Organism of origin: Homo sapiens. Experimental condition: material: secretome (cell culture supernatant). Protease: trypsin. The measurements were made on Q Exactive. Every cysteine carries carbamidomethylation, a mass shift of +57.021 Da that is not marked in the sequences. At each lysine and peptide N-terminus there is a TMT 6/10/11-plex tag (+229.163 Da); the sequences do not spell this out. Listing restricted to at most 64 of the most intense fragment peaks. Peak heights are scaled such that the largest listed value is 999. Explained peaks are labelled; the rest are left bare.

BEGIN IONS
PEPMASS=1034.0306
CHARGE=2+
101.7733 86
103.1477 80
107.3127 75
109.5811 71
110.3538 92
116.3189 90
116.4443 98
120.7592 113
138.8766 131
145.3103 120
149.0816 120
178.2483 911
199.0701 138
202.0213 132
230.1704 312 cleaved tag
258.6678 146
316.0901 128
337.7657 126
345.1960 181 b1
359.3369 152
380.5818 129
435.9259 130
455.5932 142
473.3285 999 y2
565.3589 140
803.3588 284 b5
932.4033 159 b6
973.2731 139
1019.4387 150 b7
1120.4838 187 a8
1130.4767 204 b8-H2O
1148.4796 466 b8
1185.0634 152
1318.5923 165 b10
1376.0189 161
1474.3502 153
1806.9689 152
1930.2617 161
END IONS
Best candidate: DAEEEESELGYIPK 99%
Elemental formula: C85[13C]8H145N17[15N]2O33
Bonds covered: 7 of 13
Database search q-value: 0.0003
Protein: YLP motif-containing protein 1 (YLPM1, P49750)
Position in protein: 2029-2042
Organism: Homo sapiens
Residues whose order the peaks leave open: A2-E5, L9-G10, Y11-I12, P13-K14